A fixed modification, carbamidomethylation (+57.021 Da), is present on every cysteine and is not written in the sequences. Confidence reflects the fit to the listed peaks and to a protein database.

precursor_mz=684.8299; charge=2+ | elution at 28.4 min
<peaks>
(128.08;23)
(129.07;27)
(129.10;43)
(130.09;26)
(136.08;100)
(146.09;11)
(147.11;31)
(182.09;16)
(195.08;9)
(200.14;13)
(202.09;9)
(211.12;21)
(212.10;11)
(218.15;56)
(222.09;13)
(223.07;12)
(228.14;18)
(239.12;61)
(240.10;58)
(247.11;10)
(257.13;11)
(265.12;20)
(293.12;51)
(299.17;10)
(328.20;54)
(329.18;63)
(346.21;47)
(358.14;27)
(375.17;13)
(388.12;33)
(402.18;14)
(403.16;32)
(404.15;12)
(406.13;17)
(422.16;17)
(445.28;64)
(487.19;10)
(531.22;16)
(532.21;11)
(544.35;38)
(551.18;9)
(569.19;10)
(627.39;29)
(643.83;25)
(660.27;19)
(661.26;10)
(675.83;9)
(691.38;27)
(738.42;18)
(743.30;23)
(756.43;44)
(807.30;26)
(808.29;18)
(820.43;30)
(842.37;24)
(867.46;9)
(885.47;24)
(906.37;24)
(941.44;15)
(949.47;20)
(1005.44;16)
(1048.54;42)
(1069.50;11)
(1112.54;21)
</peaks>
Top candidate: QQYEEM(ox)VVQAK
ID confidence: 0.99
Formula: C58H93N15O21S | Theoretical neutral mass: 1367.6391 Da | Precursor mass error: +4.5 ppm | Intensity explained: 77% | Taxon: Homo sapiens | Precursor neutral mass: 1367.645 Da | Residues whose order the peaks leave open: none
Labelled peaks:
y1-H2O 129.10
y1-NH3 130.09
immonium Y 136.08
y1 147.11
y2-H2O 200.14
y2 218.15
VQ internal 228.14
b2-H2O 239.12
b2-NH3 240.10
b2 257.13
YE-CO internal 265.12
YE internal 293.12
VQA internal 299.17
y3-H2O 328.20
y3-NH3 329.18
y3 346.21
EEM(ox)-H2O internal 388.12
b3-H2O 402.18
b3-NH3 403.16
EEM(ox) internal 406.13
YEE internal 422.16
y4 445.28
b4-H2O 531.22
b4-NH3 532.21
y5 544.35
YEEM(ox) internal 569.19
y6-CH4SO 627.39
b5-H2O 660.27
precursor-H2O^2+ 675.83
y6 691.38
y7-CH4SO 756.43
b6-H2O 807.30
b6-NH3 808.29
y7 820.43
y8-CH4SO 885.47
b7-H2O 906.37
y8 949.47
b8-H2O 1005.44
y9-CH4SO 1048.54
y9 1112.54

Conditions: The sample was sourced from Homo sapiens. Protease used: trypsin. The technique used to fragment the peptides was HCD.